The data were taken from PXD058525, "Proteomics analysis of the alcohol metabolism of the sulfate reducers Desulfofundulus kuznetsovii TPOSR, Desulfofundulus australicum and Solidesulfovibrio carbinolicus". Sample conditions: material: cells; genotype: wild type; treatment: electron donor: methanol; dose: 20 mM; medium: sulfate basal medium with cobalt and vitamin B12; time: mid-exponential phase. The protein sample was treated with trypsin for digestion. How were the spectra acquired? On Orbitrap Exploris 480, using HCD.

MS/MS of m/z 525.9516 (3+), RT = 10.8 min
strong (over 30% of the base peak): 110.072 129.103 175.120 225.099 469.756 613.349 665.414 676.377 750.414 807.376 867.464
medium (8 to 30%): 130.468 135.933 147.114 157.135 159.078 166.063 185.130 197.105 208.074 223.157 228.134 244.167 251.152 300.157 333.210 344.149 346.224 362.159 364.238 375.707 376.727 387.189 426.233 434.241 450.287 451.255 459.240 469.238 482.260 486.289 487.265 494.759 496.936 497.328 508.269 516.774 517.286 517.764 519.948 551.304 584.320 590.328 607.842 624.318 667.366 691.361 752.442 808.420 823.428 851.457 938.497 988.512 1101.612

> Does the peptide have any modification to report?
No reportable modification.

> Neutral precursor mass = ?
Mass (neutral) 1574.833 Da, computed as (m/z − 1.00728) × 3.

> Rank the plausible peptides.
1) SHHLLHTHYFKR	confident

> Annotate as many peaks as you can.
110.072 -> imm(H), 175.120 -> y1, 197.105 -> a2, 223.157 -> int. HL-28, 225.099 -> b2, 251.152 -> int. HL, 344.149 -> b3-18, 362.159 -> b3, 364.238 -> int. HLL, 375.707 -> y5^2+, 426.233 -> y6^2+, 450.287 -> y3, 451.255 -> y10^3+, 482.260 -> b8^2+, 494.759 -> y7^2+, 519.948 -> parent-18^3+, 551.304 -> y8^2+, 607.842 -> y9^2+, 613.349 -> y4, 667.366 -> y10-18^2+, 676.377 -> y10^2+, 750.414 -> y5, 808.420 -> b7-18, 851.457 -> y6, 988.512 -> y7, 1101.612 -> y8